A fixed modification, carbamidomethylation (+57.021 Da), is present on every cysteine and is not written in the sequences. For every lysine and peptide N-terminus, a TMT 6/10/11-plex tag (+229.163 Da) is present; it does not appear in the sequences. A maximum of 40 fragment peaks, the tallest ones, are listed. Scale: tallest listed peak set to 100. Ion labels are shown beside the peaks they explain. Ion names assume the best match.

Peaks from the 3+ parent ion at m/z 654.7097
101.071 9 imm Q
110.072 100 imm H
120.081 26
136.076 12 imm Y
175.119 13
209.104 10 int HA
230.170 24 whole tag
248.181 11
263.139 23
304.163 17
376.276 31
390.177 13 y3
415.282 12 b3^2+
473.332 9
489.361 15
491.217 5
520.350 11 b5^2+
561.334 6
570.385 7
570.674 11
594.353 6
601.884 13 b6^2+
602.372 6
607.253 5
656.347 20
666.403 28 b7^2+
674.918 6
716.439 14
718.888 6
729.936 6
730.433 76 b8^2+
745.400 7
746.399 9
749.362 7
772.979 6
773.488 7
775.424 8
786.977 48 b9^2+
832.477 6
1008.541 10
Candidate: EIKPLYEQLHAY
Probability correct: 0.95
PTMs: only the fixed ones
Elemental formula: C87[13C]8H146N18[15N]2O24
Theoretical neutral mass: 1961.1028 Da
Error: +2.3 ppm
Matched intensity: 54%
Precursor neutral mass: 1961.107 Da
Residues whose order the peaks leave open: E1-K3, P4-L5, H10-Y12

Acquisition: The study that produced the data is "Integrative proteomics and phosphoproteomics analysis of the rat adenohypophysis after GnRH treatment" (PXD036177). Sample species: Rattus norvegicus. Sample details: material: adenohypophysis; multiplexed conditions: negative control and GnRH (gonadorelin) treated. Cleavage enzyme: trypsin. Instrument: Q Exactive HF; fragmentation: HCD.